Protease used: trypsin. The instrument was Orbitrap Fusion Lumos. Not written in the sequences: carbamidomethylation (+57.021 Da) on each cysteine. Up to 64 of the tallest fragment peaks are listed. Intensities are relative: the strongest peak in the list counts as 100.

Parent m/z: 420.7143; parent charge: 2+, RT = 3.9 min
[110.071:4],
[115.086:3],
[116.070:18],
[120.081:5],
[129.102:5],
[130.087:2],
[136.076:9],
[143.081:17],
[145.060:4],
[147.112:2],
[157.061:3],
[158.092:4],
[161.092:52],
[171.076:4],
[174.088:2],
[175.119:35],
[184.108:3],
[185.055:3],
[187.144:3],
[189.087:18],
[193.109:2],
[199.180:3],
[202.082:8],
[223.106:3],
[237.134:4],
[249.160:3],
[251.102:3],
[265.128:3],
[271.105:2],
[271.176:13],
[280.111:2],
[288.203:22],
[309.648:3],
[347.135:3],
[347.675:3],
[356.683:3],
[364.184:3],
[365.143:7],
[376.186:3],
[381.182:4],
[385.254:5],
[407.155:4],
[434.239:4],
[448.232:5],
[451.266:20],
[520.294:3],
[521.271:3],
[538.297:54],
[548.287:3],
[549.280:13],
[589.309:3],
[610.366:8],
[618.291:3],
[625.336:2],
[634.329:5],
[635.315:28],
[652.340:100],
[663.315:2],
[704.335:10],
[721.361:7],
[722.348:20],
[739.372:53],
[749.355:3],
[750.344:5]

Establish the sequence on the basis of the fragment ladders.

With a charge of 2+, the precursor at m/z 420.7143 amounts to 839.414 Da as a neutral molecule.

Starting from water plus a proton (19.018), the y series reads from the C-terminus:
y1 175.119: +156.101 = R
y2 288.203: +113.084 = L/I
y3 451.266: +163.063 = Y
y4 538.297: +87.031 = S
y5 652.340: +114.043 = N
y6 739.372: +87.032 = S
End of the y ladder to MH+: 101.05 = T

Match: TSNSYLR, calculated mass 839.414 Da. Telling L from I takes more than these masses.

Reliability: very high, 99%
Interpreted peaks:
- y1, 175.119
- y2, 288.203
- y3, 451.266
- y4, 538.297
- y5, 652.340
- y6, 739.372
- b2, 189.087
- y1-NH3, 158.092
- y2-NH3, 271.176
- y3-NH3, 434.239
- y4-NH3, 521.271
- y5-H2O, 634.329
- y5-NH3, 635.315
- y6-H2O, 721.361
- y6-NH3, 722.348
- b2-H2O, 171.076
- a2, 161.092
- int. SN-CO, 174.088
- int. SN, 202.082
- int. SY-CO, 223.106
- int. SY, 251.102
- int. NSY-H2O, 347.135
- int. SYL, 364.184
- int. NSY, 365.143
- Y immonium, 136.076